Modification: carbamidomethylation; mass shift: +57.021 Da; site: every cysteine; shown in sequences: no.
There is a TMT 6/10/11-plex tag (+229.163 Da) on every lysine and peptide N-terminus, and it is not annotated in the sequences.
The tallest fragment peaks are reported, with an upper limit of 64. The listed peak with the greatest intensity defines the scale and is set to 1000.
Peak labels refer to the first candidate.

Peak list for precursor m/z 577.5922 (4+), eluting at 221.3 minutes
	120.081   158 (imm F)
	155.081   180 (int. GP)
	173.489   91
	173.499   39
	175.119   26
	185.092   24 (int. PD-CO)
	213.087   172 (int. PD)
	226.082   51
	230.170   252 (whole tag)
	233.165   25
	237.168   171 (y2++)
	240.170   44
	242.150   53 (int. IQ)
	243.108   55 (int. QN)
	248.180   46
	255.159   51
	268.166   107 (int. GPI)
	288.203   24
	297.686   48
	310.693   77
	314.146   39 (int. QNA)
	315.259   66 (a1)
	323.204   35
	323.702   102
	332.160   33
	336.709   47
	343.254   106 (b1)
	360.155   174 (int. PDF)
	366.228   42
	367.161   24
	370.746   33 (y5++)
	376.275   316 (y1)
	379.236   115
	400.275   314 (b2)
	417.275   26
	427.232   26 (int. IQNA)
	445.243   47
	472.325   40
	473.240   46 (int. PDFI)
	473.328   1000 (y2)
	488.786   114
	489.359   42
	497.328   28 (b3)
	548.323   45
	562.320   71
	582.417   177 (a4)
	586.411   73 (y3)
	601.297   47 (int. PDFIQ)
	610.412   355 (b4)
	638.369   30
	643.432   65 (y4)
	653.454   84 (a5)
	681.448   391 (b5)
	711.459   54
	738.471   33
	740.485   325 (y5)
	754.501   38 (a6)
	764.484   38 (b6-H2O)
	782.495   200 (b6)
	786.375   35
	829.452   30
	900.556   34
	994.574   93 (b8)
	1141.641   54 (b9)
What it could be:
1. IGPIATPDFIQNAPGLPK [99%]
Modified residues: only the fixed ones
Share of listed intensity explained: 78%
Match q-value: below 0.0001
Precursor neutral mass: 2306.340 Da
Order not fixed by the main ion series: P7-D8, I10-A13

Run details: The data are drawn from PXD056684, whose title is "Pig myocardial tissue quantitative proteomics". The sample was sourced from Sus scrofa domesticus. The sample: strain: Large White; material: myocardial tissue. Peptides were produced with trypsin as the protease. Fragmentation: HCD; instrument: Orbitrap Fusion.